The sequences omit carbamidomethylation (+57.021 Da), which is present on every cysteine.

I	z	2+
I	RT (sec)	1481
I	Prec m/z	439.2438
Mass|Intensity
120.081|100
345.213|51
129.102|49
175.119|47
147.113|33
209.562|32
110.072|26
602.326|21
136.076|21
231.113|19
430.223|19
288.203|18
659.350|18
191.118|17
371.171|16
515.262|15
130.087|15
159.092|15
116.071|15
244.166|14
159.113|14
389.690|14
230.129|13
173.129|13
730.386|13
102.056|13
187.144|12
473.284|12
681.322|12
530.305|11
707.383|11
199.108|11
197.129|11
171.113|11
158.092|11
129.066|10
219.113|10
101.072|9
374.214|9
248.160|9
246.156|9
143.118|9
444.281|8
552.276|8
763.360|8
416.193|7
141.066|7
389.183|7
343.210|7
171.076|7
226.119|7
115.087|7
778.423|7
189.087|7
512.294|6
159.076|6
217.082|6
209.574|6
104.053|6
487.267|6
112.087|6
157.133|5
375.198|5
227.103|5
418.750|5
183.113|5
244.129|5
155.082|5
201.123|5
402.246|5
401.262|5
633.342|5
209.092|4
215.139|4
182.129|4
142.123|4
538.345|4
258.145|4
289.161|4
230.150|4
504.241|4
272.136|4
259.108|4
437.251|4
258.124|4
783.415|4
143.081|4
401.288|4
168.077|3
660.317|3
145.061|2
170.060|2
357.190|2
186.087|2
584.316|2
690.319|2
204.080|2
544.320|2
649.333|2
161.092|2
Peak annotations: 147.113 y1, 248.160 y2, 345.213 y3, 444.281 y4, 186.087 b2, 129.102 y1-H2O, 130.087 y1-NH3, 230.150 y2-H2O, 168.077 b2-H2O, 416.193 b4-H2O, 515.262 b5-H2O, 101.072 a1, 158.092 a2, 120.081 immonium F
Best hit: QGTFVPTK, 0.95
Mods: none | Chemical formula: C40H64N10O12 | Intensity explained: 29% | Taxon: Macrostomum lignano | Measured neutral mass: 876.473 Da | Order taken from the database: Q1-G2, T3-F4

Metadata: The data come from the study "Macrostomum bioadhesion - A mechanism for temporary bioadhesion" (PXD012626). The sample is from Macrostomum lignano. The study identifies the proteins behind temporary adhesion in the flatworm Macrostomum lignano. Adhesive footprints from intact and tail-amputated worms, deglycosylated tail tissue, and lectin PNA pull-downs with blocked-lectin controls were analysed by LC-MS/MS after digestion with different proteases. Sample conditions: strain: DV1; material: tail tissue; extract: deglycosylated. Proteins were proteolysed with trypsin. Acquired on Q Exactive with HCD.